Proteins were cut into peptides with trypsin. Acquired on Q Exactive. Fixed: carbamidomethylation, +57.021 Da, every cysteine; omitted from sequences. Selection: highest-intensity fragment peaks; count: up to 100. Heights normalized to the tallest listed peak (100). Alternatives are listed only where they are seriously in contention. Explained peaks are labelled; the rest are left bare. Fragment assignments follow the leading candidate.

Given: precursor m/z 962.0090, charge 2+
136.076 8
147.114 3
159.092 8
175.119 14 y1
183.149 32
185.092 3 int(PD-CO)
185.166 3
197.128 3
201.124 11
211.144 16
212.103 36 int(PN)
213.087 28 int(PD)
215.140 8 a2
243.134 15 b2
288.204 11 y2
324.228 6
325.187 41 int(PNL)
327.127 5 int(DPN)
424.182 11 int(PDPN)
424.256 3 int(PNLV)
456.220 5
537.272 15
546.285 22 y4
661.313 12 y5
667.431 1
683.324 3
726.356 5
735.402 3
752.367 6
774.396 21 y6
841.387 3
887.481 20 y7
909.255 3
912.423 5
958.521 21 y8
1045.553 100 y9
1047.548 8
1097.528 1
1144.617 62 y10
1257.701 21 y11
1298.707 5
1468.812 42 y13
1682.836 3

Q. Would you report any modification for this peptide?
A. No, nothing to report.

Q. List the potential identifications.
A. IEPDPNLVSAILDEELR
How sure: firm, 99%
Other contenders: none

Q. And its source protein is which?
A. Geranylgeranyl transferase type-2 subunit alpha 1 (RGTA1, Q8VYB7), residues 76 to 92; it is shared, with other genes numbering 3.

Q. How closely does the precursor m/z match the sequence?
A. By calculation the m/z is 962.0071, which means an error of +2.0 ppm.

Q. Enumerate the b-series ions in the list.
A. b2.